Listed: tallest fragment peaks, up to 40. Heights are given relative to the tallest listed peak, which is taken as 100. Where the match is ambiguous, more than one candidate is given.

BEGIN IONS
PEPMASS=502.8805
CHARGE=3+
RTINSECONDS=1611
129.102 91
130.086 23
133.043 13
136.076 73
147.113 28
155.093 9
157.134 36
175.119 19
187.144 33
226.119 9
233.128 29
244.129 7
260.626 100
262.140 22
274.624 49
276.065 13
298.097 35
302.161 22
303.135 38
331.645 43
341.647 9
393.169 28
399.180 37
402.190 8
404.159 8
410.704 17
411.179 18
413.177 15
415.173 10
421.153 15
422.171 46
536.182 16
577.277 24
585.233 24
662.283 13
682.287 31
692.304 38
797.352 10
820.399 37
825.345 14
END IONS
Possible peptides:
- HC[Carbamidomethyl]LHGGYPYC[Carbamidomethyl]DK (almost certain, 99%)
Modified residues: carbamidomethylation on C2 and carbamidomethylation on C10 | Elemental formula: C65H91N19O19S2 | Theoretical neutral mass: 1505.6180 Da | Explained intensity: 62% | Backbone bonds with an ion: 10 of 11 | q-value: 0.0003 | Species: Treponema denticola | Observed mass: 1505.620 Da | Order taken from the database: H1-C2
Peak annotations:
y1-H2O+: 129.10
y1-NH3+: 130.09
Imm-C(cam): 133.04
Imm-Y: 136.08
y1+: 147.11
y2-H2O+: 244.13
y2+: 262.14
b4++: 274.62
int C[Carbamidomethyl]D: 276.07
b2+: 298.10
b5++: 303.14
b6++: 331.65
y5++: 341.65
b3-H2O+: 393.17
y3-H2O+: 404.16
b3+: 411.18
b7++: 413.18
int HGGY: 415.17
int PYC[Carbamidomethyl]: 421.15
y3+: 422.17
int PYC[Carbamidomethyl]D: 536.18
y4+: 585.23
b6+: 662.28
y5+: 682.29
a7+: 797.35
b7+: 825.35

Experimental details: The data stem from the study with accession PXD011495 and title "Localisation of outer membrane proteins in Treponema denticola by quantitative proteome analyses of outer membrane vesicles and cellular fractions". Sample source (organism): Treponema denticola ATCC 35405. The sample: strain: ATCC 35405. Proteins were digested with trypsin. Instrument and fragmentation method: Q Exactive, HCD.